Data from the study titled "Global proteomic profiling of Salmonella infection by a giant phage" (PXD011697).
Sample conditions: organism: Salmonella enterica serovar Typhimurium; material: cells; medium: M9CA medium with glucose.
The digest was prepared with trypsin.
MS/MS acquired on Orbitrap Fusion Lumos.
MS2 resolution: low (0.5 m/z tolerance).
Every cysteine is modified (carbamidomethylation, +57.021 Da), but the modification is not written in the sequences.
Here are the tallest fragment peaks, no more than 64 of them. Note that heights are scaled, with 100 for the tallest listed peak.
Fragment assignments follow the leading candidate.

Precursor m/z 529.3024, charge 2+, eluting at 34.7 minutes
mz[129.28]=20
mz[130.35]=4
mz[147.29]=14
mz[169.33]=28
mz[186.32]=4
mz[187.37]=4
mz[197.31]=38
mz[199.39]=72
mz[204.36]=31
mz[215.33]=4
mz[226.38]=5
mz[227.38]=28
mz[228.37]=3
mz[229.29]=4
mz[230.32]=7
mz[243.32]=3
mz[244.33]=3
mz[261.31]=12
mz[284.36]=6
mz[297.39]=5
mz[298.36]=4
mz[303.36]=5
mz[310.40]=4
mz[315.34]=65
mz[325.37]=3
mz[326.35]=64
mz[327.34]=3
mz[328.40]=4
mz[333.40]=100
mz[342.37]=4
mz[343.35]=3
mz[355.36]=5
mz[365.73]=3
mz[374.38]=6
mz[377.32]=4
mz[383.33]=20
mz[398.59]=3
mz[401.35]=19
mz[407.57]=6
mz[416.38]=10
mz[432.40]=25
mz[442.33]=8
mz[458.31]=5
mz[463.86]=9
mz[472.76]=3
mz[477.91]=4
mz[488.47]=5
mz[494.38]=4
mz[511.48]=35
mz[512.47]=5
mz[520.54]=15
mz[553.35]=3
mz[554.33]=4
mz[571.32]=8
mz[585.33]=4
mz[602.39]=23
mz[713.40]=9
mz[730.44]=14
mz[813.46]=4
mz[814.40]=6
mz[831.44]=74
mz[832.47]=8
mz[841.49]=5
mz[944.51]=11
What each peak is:
  147.29 y1
  261.31 y2
  374.38 y3
  488.47 y4
  602.39 y5
  730.44 y6
  831.44 y7
  416.38 y7^2
  944.51 y8
  227.38 b2
  328.40 b3
  129.28 y1-H2O
  585.33 y5-NH3
  713.40 y6-NH3
  813.46 y7-H2O
  814.40 y7-NH3
  463.86 y8-H2O^2
  310.40 b3-H2O
  553.35 b5-NH3
  199.39 a2
  520.54 prec-H2O^2
  832.47 y7 iso1
Candidate: LLTQNNLNK
Probability correct: 80%
Could also be: LITQNNINK (20%)
Mass alone cannot separate the I and L versions.
Neutral mass: 1056.590 Da